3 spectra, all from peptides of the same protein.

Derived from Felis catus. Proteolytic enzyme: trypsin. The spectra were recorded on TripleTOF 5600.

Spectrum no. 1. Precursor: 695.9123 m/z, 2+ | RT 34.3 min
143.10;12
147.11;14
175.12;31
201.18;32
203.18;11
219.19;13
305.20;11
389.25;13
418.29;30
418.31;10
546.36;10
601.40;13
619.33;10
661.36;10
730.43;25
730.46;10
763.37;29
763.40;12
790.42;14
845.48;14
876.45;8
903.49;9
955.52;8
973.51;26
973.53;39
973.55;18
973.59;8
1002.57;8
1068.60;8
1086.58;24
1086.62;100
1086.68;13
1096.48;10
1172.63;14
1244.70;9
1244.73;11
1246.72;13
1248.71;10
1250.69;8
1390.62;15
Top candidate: [+304.2054]-LQDELVTLR (confidence 99%)
Fragment annotation:
973.53  y8
175.12  y1
418.29  b1
730.43  y6
1086.58  b7-NH3
845.48  y7
790.42  b4
601.40  y5
389.25  y3
546.36  b2
903.49  b5
955.52  y8-H2O
1002.57  b6

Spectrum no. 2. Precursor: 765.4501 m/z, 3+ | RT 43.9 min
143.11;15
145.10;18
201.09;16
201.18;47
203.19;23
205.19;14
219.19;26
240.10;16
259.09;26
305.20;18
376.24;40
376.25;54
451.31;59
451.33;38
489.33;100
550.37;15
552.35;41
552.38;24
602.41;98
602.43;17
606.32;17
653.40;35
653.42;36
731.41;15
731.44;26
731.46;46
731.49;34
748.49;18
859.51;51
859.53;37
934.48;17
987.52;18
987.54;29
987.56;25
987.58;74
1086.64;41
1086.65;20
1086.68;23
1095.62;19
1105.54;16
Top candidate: [+304.2054]-AILEQQVLAEELTTK[+304.2054] (confidence 99%)
Fragment annotation:
489.33  b2
602.41  b3
987.58  b6
451.31  y1
376.25  b1
859.51  b5
731.46  b4
653.42  y3
259.09  EE internal
1086.65  b7
1095.62  y7
748.49  y4-H2O
201.09  AE internal

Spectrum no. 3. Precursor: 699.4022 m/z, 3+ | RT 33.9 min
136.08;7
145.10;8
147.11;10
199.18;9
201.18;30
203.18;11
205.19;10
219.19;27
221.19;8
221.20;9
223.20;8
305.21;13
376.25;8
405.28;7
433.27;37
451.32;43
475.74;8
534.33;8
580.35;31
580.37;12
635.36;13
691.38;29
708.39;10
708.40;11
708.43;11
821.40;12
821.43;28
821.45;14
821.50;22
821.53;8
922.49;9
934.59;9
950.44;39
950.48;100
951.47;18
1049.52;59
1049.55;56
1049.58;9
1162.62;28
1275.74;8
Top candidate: [+304.2054]-QTTGEEVLLIQEK[+304.2054] (confidence 99%)
Fragment annotation:
950.48  b6
1049.55  b7
451.32  y1
433.27  b1
580.35  y2
821.43  b5
1162.62  b8
821.50  y4
305.21  intact tag
635.36  b3
708.43  y3
934.59  y5
534.33  b2
405.28  a1

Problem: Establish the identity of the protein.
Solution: Microtubule actin crosslinking factor 1 (MACF1, A0ABI8AGN4).